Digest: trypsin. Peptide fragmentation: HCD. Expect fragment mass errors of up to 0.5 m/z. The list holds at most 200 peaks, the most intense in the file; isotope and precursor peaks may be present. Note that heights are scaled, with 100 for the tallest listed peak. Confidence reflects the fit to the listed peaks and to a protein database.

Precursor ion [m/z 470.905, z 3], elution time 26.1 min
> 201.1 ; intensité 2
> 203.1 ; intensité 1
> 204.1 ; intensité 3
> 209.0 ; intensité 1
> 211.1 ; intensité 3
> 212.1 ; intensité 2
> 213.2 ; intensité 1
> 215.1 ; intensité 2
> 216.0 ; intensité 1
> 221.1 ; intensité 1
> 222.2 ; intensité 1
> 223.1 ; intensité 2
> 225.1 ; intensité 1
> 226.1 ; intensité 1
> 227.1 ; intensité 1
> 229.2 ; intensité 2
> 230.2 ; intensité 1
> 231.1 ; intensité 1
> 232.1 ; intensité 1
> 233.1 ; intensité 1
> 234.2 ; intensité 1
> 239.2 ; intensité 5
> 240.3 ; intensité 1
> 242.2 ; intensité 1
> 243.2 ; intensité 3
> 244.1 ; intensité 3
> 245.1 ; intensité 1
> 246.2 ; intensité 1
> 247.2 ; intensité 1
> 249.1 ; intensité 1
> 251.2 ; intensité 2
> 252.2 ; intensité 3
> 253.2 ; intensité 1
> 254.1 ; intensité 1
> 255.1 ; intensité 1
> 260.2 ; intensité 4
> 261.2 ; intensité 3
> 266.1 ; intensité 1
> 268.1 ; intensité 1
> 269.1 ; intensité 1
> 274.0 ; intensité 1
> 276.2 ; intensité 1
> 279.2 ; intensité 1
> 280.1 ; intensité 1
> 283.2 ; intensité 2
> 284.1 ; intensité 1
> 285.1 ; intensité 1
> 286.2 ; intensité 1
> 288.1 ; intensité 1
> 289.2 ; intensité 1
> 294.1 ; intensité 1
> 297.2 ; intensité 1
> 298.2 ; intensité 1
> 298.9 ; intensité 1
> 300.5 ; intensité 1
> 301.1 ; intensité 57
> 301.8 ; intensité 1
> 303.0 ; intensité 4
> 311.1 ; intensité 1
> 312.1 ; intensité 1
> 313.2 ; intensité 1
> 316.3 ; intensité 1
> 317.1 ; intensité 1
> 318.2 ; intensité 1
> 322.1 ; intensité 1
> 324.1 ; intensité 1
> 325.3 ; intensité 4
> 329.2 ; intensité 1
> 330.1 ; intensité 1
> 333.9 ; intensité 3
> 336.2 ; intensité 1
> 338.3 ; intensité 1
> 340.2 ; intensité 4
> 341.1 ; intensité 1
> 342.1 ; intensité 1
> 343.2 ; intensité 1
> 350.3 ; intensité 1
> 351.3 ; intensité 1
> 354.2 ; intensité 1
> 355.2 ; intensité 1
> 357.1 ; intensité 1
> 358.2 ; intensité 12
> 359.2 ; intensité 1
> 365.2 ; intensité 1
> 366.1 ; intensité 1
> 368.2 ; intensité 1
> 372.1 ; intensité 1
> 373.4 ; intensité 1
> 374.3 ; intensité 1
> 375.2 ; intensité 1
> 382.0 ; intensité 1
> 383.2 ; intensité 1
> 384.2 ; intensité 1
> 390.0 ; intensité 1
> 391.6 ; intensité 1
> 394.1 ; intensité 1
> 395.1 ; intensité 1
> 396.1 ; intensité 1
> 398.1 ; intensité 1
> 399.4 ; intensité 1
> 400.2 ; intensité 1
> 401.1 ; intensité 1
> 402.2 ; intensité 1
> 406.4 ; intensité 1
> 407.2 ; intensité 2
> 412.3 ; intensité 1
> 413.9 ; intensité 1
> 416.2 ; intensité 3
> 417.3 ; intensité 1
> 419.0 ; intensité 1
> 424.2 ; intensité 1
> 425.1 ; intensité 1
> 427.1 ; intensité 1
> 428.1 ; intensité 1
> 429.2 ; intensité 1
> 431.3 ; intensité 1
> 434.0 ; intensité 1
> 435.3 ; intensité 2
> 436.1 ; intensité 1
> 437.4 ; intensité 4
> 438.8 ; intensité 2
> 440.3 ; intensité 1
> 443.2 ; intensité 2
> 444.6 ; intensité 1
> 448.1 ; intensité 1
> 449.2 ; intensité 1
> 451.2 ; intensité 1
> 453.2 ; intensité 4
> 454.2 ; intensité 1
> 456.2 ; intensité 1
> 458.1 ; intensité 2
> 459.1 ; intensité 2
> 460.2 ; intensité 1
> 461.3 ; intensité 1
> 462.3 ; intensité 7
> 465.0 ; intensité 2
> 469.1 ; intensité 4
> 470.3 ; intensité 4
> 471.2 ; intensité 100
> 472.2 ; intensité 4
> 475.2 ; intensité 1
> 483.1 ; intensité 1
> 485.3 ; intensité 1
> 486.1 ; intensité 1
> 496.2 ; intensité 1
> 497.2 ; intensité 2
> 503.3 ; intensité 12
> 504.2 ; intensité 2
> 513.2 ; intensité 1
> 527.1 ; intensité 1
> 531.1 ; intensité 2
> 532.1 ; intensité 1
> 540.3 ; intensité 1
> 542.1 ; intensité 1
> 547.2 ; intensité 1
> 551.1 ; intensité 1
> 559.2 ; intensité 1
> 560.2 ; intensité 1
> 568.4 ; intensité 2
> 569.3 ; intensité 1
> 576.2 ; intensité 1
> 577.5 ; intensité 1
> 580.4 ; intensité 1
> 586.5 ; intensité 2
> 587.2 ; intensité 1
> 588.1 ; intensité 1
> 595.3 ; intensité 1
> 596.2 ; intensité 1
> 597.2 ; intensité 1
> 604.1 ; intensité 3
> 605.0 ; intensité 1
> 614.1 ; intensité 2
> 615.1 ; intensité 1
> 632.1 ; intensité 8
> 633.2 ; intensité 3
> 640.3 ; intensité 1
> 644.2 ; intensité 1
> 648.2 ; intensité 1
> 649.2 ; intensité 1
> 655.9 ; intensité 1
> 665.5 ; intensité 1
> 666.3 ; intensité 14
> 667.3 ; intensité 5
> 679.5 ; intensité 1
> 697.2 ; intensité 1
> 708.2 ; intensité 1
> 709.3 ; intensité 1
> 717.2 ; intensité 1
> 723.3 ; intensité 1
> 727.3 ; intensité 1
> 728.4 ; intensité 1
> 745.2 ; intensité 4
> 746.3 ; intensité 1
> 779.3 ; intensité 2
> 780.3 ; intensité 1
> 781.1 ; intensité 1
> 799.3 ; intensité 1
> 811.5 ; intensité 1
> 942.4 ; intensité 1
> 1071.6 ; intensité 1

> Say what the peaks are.
416.2	y3 +LKR
503.3	y4 +S
666.3	y5 +Y
779.3	y6 +I
942.4	y7 +Y
239.2	b2 +TH
632.1	b5 +DDY
745.2	b6 +I
614.1	b5-H2O
417.3	y3 13C
504.2	y4 13C
615.1	b5-H2O 13C
633.2	b5 13C
667.3	y5 13C
746.3	b6 13C
780.3	y6 13C

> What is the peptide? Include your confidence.
1) THDDYIYSLKR (confidence 99%)

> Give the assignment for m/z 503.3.
m/z 503.3 is labelled y4, which refers to the last 4 residues (SLKR), charge 1+.

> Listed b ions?
b2, b5 and b6.